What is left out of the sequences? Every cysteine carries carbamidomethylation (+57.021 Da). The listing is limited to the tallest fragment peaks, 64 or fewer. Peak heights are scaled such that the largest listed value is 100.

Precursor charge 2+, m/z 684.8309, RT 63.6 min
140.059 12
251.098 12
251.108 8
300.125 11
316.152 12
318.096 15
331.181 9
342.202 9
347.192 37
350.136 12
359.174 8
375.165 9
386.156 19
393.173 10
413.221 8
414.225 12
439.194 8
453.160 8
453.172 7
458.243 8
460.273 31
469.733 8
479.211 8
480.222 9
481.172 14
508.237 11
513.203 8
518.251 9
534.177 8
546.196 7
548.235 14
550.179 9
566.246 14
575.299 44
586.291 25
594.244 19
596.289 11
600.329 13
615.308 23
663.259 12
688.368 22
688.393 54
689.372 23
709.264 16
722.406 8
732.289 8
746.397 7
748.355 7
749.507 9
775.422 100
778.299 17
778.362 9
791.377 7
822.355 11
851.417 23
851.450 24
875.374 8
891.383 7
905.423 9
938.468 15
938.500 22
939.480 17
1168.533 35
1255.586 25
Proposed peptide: LSDDYSLDIAEK, secure, 99%
PTMs: none | Calculated monoisotopic mass: 1367.6456 Da | Share of listed intensity explained: 44% | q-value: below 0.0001 | Organism: Schizosaccharomyces pombe | Observed mass: 1367.647 Da
Explained peaks: y7 775.422, y6 688.393, y5 575.299, y3 347.192, y10 1168.533, y4 460.273, y11 1255.586, b5 594.244, int SDD 318.096, y8 938.468, a5 566.246, b6-H2O 663.259, b3 316.152, int LDI 342.202, y9-H2O++ 518.251, int DYSL 479.211, b8-H2O 891.383

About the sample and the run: Taxon: Schizosaccharomyces pombe 927. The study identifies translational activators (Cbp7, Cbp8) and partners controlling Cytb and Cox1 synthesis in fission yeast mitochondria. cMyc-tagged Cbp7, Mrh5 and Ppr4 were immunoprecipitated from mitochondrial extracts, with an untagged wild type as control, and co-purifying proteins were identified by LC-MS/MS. Anti-cMyc immunoprecipitation from mitochondria (Mg2+), short SDS-PAGE migration, Coomassie staining, in-gel trypsin digestion; nanoElute C18 Aurora column 100 min gradient, timsTOF Pro PASEF DDA, m/z 100-1700. Recorded for this sample: material: mitochondria; extract: anti-cMyc immunoprecipitate. Digestion: trypsin. Acquired on timsTOF Pro.